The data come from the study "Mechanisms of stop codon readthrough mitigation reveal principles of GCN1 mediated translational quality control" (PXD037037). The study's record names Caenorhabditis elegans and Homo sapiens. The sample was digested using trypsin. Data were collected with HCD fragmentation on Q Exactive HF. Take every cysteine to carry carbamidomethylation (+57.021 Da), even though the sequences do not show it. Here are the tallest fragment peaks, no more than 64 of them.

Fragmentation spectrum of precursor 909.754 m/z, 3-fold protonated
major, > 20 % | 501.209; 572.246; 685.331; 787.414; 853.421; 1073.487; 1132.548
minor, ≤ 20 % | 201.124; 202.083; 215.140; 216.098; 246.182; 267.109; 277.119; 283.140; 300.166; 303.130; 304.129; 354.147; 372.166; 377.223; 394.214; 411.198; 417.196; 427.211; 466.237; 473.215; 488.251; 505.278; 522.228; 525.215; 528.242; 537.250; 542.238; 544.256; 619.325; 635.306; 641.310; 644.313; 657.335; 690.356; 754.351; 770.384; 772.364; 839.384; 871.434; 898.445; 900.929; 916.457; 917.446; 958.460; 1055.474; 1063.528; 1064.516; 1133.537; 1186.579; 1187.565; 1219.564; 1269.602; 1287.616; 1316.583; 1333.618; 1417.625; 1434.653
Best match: AYHEALSVSDITNSCFEP(+15.99)ANQMVK 0.55; else AYHEALSVSDITNSCFEPANQM(+15.99)VK 0.40
Species: Caenorhabditis elegans
Precursor neutral mass: 2726.240 Da
Annotation, assuming the first:
internal-LS	201.124
internal-NS	202.083
internal-IT	215.140
internal-TN	216.098
y2	246.182
internal-HE	267.109
internal-FE	277.119
internal-TNS	303.130
b3	372.166
y3	377.223
internal-SDIT	417.196
b8-H2O^2	427.211
a4	473.215
y4-NH3	488.251
b4	501.209
y4	505.278
b10-H2O^2	528.242
b10^2	537.250
b5	572.246
y5	619.325
b12-H2O^2	635.306
b12^2	644.313
a6	657.335
b6	685.331
y6	690.356
b7-H2O	754.351
b7	772.364
b8-H2O	853.421
b8	871.434
b9	958.460
b10-H2O	1055.474
b10	1073.487
b11	1186.579
b12-H2O	1269.602
b12	1287.616